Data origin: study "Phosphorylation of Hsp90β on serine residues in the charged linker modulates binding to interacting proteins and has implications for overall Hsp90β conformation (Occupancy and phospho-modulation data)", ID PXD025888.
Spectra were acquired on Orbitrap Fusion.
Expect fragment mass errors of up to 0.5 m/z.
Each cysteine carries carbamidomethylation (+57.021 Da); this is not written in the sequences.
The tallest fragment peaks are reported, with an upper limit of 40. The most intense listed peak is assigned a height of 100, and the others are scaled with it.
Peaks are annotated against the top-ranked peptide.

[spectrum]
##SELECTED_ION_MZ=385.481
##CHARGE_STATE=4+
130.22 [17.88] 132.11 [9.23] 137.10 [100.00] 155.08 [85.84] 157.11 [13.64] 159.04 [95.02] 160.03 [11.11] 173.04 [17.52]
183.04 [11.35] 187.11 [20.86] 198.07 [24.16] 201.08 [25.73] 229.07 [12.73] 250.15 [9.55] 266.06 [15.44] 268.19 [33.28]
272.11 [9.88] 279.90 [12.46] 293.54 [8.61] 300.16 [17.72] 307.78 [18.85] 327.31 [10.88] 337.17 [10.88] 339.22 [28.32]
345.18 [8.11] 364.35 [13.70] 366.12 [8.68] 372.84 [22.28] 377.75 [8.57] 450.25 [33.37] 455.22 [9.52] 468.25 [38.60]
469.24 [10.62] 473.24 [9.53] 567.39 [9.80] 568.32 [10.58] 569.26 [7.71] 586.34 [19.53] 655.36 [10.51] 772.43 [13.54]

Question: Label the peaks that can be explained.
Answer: 155.08 -> y1 +K[Label:13C(6)15N(2)]; 268.19 -> y2 +L; 339.22 -> y3 +A; 468.25 -> y4 +E; 567.39 -> y5 +V; 345.18 -> b3 +K[Label:13C(6)15N(2)]AH; 173.04 -> b3^2; 473.24 -> b4 +Q; 586.34 -> b5 +L; 772.43 -> b6 +W; 137.10 -> y1-H2O; 250.15 -> y2-H2O; 450.25 -> y4-H2O; 455.22 -> b4-H2O; 568.32 -> b5-H2O; 377.75 -> b6-H2O^2; 159.04 -> W immonium; 469.24 -> y4 13C

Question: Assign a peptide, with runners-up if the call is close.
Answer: K[Label:13C(6)15N(2)]AHQLWLSVEALK[Label:13C(6)15N(2)]
Confidence: almost certain
Other candidates: none found

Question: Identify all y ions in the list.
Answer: y1, y2, y3, y4 and y5.

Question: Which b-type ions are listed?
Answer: b3, b4, b5 and b6.